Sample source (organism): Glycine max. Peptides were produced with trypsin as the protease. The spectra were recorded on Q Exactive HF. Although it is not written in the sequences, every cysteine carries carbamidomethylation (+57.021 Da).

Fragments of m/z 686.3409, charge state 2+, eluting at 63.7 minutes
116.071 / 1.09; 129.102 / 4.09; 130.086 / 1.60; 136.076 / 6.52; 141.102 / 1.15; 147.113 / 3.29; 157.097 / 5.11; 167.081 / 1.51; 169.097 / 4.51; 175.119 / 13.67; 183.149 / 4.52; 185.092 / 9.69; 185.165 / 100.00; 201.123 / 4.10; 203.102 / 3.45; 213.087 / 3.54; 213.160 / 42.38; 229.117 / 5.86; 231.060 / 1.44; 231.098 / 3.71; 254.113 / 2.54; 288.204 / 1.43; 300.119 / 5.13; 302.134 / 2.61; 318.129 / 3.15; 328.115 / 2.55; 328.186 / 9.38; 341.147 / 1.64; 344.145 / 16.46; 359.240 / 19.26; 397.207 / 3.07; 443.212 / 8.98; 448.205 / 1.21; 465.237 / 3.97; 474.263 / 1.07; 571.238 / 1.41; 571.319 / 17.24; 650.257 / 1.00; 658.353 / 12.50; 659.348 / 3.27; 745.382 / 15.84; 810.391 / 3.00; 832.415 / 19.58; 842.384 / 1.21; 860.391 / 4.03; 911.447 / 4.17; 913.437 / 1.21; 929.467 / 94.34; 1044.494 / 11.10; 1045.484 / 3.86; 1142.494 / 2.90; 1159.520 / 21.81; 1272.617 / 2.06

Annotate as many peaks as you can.
175.119: y1
288.204: y2
359.240: y3
474.263: y4
571.319: y5
658.353: y6
745.382: y7
832.415: y8
929.467: y9
465.237: y9++
1044.494: y10
1159.520: y11
213.160: b2
328.186: b3
443.212: b4
1142.494: y11-NH3
185.165: a2
157.097: internal-PS-CO
167.081: internal-PS-H2O
185.092: internal-PS
201.123: internal-LD-CO
213.087: internal-DP
229.117: internal-LD
231.060: internal-DD
300.119: internal-DPS
328.115: internal-DDP
344.145: internal-LDD
397.207: internal-PDAL
571.238: internal-PSSSPD

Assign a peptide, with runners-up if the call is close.
* VLDDPSSSPDALR 0.99